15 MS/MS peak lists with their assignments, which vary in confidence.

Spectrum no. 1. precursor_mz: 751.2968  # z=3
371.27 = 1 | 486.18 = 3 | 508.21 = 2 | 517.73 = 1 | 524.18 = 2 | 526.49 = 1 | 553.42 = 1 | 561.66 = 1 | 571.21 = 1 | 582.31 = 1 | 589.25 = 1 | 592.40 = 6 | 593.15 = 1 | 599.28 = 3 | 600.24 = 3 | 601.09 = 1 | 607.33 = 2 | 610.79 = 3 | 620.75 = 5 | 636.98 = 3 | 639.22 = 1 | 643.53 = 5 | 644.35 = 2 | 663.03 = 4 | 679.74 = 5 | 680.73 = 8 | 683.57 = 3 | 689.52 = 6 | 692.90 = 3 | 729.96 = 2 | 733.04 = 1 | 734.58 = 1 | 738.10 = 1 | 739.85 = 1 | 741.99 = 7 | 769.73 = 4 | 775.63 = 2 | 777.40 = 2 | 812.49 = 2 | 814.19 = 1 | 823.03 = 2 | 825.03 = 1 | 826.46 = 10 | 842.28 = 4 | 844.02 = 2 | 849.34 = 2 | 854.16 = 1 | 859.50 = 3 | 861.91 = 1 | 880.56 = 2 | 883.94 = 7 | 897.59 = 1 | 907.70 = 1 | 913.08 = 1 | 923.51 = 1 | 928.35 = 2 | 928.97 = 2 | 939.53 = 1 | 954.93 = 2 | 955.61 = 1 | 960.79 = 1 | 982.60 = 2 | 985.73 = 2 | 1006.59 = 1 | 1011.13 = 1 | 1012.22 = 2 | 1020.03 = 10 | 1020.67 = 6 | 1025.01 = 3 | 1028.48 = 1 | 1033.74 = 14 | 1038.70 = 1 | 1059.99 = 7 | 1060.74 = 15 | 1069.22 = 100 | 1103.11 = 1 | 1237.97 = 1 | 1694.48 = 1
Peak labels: none made
Top hit: not identified

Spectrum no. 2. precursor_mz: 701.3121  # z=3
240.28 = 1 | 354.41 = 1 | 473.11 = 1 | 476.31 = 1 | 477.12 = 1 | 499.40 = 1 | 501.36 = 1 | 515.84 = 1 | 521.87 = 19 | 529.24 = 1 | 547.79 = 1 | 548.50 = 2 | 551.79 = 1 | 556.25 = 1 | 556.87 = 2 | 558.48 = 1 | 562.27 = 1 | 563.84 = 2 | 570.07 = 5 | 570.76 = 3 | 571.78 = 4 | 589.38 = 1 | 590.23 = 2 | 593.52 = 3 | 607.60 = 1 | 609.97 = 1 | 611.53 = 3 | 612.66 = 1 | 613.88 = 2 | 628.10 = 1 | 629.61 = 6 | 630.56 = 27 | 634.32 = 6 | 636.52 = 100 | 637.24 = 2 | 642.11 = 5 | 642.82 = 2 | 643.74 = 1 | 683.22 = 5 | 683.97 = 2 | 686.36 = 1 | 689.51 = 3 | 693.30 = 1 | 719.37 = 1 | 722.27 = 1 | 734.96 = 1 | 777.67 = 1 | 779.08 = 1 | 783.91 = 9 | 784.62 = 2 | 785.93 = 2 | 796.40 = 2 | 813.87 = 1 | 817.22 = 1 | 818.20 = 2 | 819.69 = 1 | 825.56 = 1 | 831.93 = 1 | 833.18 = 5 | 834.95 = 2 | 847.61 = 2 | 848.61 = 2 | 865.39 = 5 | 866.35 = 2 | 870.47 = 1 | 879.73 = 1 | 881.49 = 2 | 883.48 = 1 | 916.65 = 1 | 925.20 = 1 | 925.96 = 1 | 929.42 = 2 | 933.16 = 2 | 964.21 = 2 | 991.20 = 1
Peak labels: none made
Top hit: no confident match

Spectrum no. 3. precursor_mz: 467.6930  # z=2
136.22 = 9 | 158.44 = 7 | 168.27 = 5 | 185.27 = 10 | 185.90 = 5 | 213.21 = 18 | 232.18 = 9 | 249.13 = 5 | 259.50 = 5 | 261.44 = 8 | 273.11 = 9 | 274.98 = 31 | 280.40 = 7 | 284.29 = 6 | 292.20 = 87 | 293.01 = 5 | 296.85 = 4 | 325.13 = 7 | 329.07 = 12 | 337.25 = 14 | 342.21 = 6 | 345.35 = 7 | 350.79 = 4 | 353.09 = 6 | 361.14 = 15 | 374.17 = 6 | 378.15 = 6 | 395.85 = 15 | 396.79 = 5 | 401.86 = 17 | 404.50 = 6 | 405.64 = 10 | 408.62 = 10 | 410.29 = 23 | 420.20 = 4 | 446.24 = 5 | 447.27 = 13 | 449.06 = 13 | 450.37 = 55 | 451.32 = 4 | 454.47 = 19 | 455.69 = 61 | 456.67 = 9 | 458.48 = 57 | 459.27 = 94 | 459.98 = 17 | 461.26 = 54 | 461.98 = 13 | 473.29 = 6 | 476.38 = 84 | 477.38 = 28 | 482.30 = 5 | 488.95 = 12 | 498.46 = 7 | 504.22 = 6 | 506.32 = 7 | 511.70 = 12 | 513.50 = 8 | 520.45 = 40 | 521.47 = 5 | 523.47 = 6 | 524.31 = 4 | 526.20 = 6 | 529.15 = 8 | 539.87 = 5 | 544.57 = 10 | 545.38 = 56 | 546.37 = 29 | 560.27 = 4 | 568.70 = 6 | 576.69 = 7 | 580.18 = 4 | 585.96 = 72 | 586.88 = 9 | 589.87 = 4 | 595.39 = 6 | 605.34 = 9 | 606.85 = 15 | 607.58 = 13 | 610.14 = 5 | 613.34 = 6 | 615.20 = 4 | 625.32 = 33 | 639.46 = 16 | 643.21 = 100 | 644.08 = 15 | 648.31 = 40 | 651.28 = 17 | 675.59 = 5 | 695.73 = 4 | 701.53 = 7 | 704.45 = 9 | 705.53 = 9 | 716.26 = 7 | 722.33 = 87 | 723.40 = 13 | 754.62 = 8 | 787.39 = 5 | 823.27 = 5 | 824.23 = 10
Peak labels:
458.48 y4
232.18 y2
605.34 b5-H3PO4
345.35 y3
Top hit: S(+79.97)T(+79.97)QILGR - very low

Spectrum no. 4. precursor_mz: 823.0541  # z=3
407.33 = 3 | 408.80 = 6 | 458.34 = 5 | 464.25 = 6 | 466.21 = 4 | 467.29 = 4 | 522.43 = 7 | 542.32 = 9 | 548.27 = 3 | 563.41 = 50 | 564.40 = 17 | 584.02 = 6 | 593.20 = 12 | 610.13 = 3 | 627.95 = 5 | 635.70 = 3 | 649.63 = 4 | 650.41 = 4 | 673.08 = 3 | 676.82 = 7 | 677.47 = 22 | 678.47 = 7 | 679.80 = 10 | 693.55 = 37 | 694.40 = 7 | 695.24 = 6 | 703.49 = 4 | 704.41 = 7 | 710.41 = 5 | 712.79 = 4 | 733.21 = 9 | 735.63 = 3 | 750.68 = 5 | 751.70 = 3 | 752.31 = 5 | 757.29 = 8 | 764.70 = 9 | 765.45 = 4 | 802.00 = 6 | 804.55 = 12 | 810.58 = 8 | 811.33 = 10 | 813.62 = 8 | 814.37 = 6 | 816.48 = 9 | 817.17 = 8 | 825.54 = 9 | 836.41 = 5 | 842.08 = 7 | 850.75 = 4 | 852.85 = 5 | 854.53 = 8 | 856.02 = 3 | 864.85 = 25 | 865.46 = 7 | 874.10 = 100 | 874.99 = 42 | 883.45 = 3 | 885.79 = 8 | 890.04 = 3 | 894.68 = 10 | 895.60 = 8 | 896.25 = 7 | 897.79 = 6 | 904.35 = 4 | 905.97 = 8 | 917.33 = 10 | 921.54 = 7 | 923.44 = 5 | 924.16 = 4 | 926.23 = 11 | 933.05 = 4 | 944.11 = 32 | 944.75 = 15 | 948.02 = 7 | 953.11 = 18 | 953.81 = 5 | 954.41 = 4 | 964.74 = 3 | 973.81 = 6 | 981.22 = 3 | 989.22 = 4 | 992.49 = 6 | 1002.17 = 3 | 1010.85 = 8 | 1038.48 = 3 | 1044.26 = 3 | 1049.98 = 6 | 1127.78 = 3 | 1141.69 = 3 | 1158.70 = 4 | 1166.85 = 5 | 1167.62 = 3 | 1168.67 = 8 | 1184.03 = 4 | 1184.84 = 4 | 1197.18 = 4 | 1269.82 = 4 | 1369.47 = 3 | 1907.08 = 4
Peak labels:
874.10 y16++
563.41 y5
944.11 b18-H2O++
864.85 y16-H2O++
953.11 b18++
564.40 y5 isotope
944.75 b18-NH3++
593.20 b12++ or y11-H3PO4++
825.54 y15++
816.48 y15-H2O++
542.32 b11++
704.41 b7-NH3
802.00 b16-H3PO4++
710.41 y6
923.44 y17++
466.21 y4
703.49 b7-H2O
407.33 b4-NH3
Top hit: GRPLPTVPPPATS(+79.97)SM(+15.99)DGM(+15.99)PPPPR - low; or GRPLPTVPPPATSS(+79.97)M(+15.99)DGM(+15.99)PPPPR - low; or GRPLPTVPPPAT(+79.97)SSM(+15.99)DGM(+15.99)PPPPR - very low
The site of the modification is ambiguous.

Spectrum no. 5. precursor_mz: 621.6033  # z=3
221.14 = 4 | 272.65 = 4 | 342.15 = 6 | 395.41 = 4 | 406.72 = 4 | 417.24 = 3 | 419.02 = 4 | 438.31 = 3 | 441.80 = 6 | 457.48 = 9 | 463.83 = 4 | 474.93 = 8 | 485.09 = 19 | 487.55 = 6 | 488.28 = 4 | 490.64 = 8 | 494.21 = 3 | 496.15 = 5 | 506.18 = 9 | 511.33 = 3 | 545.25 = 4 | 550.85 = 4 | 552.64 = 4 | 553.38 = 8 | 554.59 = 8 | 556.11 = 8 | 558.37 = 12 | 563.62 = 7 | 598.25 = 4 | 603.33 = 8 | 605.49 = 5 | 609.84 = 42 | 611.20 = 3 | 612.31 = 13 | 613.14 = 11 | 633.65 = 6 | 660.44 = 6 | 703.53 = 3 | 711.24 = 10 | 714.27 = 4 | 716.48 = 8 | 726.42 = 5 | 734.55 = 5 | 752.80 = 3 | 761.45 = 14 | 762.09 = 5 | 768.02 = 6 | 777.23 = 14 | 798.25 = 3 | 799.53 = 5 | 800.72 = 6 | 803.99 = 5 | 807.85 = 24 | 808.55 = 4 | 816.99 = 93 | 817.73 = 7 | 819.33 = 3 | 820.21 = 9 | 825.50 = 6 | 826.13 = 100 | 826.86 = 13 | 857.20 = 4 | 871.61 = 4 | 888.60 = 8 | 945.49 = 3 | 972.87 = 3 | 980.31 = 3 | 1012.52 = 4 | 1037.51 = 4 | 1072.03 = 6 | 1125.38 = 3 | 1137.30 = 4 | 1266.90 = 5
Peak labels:
826.13 y14++
816.99 y14-H2O++
485.09 b9-H3PO4++
777.23 y14-H3PO4++
761.45 y13++
711.24 y12++
660.44 y11++
342.15 b3
726.42 y6
496.15 y4
714.27 b14-H3PO4++
1125.38 y9
Top hit: VIETTGHM(+15.99)T(+79.97)AETGTYR - moderate

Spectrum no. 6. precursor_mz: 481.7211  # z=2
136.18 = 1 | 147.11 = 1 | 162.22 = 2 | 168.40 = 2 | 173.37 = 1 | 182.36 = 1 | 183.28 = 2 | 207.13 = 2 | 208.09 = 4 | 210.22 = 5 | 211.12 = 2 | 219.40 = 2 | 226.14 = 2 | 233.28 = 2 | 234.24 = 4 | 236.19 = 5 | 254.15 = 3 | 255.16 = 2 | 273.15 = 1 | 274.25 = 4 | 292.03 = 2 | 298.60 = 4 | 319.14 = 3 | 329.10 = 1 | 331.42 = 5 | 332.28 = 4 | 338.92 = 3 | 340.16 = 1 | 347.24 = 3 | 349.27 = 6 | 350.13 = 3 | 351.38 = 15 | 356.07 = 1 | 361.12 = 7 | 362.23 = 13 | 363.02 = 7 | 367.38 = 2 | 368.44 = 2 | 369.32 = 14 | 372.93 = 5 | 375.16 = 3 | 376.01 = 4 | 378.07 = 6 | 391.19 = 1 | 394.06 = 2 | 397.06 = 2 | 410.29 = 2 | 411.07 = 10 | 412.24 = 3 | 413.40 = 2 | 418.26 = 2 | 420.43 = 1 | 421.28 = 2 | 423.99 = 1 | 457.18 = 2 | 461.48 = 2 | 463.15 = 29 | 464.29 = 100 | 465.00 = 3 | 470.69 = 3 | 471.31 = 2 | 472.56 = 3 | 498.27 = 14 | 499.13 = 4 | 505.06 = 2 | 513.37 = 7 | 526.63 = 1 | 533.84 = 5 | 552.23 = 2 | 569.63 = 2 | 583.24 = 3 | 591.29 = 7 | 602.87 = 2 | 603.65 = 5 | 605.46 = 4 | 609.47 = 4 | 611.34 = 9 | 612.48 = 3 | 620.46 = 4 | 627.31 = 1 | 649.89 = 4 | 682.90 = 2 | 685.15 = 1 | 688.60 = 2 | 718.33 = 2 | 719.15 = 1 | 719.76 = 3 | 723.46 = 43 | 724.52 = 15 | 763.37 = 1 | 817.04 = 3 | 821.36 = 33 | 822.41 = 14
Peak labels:
498.27 y4
611.34 y5
513.37 y5-H3PO4
331.42 y3
499.13 y4 isotope
254.15 b3-H3PO4
612.48 y5 isotope
718.33 b7-H3PO4
719.15 b7-H3PO4 isotope
Top hit: AS(+79.97)IIS(+79.97)LAK - high
Molecular formula: C36H69N9O17P2; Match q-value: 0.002

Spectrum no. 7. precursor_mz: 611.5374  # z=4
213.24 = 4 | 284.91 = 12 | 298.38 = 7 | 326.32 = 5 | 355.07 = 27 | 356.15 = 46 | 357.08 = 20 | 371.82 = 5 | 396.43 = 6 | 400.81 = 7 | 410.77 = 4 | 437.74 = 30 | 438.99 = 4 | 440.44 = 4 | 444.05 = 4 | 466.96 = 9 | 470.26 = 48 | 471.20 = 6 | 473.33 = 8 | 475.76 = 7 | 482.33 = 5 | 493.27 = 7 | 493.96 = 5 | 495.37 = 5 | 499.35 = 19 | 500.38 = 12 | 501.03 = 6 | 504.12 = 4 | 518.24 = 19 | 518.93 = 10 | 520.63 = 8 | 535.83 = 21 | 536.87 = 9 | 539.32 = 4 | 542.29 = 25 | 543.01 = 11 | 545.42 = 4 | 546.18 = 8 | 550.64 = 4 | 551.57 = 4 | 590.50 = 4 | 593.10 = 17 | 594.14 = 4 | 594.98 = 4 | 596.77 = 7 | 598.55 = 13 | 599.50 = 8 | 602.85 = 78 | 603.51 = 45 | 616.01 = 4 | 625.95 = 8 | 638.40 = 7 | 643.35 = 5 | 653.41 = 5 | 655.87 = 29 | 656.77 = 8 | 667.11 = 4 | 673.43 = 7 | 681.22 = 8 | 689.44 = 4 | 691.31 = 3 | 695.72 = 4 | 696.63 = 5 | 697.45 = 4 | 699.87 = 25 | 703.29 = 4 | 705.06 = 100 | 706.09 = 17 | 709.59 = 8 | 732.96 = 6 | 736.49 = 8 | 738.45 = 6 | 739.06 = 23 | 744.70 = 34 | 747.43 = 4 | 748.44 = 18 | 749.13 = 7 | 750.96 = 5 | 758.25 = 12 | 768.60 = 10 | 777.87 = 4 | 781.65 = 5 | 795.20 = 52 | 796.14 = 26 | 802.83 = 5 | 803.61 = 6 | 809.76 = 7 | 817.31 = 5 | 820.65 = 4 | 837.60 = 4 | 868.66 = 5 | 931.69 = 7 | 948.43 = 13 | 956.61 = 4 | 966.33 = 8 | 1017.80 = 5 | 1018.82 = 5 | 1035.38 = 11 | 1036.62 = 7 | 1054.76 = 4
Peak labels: none made
Top hit: unassigned

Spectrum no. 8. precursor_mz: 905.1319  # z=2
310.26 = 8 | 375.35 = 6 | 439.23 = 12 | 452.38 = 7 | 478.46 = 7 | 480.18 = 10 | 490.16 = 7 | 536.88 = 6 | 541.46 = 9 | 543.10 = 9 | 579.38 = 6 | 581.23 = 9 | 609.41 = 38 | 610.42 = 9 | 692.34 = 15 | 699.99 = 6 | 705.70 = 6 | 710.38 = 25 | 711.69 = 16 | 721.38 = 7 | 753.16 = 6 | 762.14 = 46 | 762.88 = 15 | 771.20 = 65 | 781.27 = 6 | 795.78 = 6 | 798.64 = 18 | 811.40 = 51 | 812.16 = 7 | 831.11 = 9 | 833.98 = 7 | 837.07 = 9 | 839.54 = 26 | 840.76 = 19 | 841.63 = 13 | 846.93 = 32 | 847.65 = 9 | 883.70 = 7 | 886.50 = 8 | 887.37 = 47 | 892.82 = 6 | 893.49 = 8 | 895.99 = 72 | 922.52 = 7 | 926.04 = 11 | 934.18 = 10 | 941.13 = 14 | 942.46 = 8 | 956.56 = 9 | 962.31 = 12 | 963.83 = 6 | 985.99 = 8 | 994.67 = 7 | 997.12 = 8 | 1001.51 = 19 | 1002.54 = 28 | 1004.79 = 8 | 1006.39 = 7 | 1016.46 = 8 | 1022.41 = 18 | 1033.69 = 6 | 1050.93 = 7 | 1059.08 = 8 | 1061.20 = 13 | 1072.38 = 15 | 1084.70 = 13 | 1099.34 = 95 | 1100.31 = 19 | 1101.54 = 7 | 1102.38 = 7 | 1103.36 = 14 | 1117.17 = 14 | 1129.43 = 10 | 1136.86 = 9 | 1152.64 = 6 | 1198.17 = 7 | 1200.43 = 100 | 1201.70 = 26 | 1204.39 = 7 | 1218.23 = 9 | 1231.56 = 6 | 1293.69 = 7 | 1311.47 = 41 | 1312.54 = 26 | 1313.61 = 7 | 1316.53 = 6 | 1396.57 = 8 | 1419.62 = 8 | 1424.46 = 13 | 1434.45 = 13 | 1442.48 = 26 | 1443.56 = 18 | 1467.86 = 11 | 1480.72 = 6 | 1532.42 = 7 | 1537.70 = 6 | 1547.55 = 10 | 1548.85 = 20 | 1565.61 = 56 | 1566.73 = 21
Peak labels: none made
Top hit: no reliable match

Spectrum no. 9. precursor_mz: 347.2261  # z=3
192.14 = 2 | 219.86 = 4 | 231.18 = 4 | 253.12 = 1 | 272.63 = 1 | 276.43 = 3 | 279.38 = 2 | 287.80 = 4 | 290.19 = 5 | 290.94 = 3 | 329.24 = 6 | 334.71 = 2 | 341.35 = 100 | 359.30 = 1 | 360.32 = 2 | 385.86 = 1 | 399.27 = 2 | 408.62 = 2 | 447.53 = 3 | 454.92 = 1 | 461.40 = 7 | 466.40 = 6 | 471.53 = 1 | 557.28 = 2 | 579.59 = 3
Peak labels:
461.40 y4
466.40 b4
231.18 y4++
287.80 y5++
447.53 b8++
579.59 b5
360.32 y3
Top hit: IRPVLTVNK - moderate

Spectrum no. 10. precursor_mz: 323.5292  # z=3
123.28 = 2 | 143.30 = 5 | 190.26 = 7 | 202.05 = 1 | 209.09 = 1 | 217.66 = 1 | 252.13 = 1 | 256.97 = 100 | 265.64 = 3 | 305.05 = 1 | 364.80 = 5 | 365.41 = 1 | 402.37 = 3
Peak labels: none made
Top hit: none found

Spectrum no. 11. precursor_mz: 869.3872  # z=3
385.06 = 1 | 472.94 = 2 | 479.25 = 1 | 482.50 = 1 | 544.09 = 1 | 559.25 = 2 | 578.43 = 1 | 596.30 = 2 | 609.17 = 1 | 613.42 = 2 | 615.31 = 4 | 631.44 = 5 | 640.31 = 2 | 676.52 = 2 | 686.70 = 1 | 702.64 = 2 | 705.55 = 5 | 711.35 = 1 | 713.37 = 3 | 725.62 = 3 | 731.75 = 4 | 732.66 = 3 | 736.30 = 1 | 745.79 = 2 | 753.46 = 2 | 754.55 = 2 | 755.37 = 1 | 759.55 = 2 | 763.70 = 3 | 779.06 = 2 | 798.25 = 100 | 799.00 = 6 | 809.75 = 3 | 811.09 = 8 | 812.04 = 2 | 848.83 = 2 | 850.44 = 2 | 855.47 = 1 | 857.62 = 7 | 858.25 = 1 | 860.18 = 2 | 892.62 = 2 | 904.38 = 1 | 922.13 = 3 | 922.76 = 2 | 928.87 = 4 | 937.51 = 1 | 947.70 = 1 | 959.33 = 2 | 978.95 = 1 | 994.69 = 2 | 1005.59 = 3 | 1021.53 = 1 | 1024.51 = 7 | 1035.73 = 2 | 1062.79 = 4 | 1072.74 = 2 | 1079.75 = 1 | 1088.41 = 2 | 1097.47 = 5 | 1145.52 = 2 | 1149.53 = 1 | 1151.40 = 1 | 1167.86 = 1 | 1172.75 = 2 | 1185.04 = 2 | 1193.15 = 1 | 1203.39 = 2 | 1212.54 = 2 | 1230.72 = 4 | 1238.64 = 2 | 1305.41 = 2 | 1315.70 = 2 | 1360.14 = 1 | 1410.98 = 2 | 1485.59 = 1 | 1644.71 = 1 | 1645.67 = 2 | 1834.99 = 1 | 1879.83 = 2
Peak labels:
1024.51 b26++
713.37 y18-H2O++
613.42 y7-NH3
559.25 y6
640.31 b9-H3PO4
1088.41 b28++
Top hit: EAGS(+79.97)GGGAAAPGEAAAGGEGASAAAAGANGIK - moderate; or EAGSGGGAAAPGEAAAGGEGAS(+79.97)AAAAGANGIK - very low
The site of the modification is ambiguous.

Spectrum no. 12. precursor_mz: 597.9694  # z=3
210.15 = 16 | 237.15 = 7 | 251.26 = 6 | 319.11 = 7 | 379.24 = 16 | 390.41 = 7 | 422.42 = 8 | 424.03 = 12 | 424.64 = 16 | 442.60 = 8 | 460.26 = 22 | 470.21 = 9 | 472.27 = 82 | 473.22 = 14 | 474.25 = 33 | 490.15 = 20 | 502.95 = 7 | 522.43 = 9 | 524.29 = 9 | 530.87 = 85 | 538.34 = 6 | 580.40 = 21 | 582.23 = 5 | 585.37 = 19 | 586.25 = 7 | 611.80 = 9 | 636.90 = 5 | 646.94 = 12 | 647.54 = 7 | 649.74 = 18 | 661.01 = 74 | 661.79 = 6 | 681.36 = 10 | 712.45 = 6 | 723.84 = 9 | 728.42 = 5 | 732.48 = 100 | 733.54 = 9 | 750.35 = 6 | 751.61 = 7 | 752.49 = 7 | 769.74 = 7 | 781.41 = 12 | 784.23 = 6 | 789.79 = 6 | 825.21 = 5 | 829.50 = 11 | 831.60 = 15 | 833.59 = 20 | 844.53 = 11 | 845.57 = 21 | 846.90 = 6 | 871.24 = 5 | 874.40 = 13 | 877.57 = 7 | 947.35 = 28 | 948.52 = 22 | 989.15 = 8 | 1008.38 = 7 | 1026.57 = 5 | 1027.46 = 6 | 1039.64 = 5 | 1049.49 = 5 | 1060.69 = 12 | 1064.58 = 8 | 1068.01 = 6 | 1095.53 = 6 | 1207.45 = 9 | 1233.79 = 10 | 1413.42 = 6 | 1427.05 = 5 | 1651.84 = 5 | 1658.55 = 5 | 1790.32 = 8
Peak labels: none made
Top hit: not identified

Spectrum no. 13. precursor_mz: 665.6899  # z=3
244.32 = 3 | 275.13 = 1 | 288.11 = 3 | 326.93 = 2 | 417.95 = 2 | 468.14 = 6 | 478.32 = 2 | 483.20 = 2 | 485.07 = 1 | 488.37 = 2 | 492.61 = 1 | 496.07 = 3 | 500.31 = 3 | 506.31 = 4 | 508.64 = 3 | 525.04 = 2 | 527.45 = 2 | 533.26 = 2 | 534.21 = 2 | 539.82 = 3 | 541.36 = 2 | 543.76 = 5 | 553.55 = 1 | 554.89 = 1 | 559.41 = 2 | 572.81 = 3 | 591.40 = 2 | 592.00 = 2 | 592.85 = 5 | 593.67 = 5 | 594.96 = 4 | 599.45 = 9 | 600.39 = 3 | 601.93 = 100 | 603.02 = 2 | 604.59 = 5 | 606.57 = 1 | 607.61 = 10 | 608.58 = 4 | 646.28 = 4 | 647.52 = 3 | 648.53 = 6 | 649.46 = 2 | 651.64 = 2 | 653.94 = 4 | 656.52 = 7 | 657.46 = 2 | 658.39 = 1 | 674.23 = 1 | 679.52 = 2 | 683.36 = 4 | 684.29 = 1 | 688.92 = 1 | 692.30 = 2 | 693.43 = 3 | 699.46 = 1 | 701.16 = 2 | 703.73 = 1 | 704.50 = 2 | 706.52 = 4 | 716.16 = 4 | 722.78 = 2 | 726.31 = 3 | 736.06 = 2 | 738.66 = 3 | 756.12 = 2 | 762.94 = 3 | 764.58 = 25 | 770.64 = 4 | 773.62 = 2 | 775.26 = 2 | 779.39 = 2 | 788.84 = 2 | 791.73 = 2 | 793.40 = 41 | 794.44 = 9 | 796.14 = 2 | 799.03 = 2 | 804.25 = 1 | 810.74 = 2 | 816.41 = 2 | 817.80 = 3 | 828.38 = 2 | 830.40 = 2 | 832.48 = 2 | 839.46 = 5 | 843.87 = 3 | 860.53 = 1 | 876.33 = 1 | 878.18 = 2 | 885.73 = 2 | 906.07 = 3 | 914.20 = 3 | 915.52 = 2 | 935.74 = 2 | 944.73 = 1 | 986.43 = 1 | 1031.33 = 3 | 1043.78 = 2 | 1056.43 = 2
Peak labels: none made
Top hit: no reliable match

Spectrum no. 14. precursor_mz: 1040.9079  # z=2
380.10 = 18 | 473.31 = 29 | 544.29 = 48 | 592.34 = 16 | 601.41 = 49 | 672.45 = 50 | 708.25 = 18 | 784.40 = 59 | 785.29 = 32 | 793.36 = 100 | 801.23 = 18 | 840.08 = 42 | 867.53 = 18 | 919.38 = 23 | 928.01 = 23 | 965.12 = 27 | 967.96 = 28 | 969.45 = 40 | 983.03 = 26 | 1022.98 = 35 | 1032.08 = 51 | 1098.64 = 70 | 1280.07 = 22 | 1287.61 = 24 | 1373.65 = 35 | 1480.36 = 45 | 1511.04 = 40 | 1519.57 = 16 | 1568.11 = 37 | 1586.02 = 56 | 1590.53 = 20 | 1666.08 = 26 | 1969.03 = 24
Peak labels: none made
Top hit: no confident match

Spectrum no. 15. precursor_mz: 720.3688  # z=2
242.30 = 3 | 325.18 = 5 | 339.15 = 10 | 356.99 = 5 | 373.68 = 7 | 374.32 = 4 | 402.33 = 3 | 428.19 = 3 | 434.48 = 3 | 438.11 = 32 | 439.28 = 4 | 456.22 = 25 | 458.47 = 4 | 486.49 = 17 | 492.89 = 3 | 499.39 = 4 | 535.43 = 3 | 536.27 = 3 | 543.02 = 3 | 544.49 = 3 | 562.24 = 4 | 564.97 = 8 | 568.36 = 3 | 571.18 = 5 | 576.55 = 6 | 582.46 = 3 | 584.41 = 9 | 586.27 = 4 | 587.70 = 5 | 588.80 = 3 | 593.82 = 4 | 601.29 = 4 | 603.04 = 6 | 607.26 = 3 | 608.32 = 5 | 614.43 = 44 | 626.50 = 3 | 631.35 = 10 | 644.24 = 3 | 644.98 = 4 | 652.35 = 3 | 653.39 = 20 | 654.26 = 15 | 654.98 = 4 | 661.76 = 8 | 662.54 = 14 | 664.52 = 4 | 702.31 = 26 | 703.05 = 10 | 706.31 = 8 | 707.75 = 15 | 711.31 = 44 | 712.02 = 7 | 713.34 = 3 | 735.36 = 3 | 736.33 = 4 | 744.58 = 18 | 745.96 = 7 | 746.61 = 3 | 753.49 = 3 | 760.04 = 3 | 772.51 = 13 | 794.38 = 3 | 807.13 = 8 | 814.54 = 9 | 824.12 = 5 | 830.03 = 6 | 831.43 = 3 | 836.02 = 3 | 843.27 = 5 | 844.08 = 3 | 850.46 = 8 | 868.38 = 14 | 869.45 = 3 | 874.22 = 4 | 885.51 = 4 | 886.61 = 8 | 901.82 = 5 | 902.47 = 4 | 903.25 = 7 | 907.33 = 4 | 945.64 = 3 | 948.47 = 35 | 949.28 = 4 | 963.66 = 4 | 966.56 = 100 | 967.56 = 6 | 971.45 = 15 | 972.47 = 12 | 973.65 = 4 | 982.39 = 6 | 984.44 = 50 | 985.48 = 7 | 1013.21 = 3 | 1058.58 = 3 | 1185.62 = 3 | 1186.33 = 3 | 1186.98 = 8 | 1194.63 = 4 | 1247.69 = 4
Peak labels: none made
Top hit: unidentified

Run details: The study asks which phosphorylation events depend on the kinase TAR1 in Chlamydomonas reinhardtii under photoautotrophic nitrogen-deficient conditions with air containing 5% CO2. Wild type, the tar1-1 mutant and a third line (C1, probably a complemented line) were sampled at 0, 0.5 and 6 h, with four replicates each, for phosphoproteomics. Digested with trypsin. Measurements were performed with LTQ Orbitrap as the instrument. MS2 resolution: low (0.5 m/z tolerance).